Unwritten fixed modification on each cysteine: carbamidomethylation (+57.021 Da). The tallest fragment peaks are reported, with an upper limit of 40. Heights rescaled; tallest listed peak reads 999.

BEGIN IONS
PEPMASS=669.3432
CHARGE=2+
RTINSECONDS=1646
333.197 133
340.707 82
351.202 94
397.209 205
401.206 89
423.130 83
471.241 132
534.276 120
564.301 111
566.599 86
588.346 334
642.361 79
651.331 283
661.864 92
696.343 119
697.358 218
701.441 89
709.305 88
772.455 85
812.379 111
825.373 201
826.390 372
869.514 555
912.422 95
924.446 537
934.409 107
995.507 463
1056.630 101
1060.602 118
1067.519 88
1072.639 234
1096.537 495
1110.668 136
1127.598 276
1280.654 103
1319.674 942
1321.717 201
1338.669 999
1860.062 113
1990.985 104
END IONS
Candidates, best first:
  QLTAVEYAEWK (99%)
Chemical formula: C62H92N14O19
Mass error: +4.1 ppm
Matched intensity: 25%
Backbone bonds with an ion: 6 of 10
Peaks accounted for: y2 333.197, y5 696.343, y6 825.373, y7 924.446, y8 995.507, y9 1096.537, b6 642.361, b4-17 397.209

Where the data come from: This one is from Phytophthora nicotianae. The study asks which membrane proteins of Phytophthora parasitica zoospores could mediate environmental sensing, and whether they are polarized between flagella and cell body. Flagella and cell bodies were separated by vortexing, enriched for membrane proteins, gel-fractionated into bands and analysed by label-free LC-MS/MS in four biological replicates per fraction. Proteins were subjected to digestion with trypsin. Data were collected on timsTOF Pro.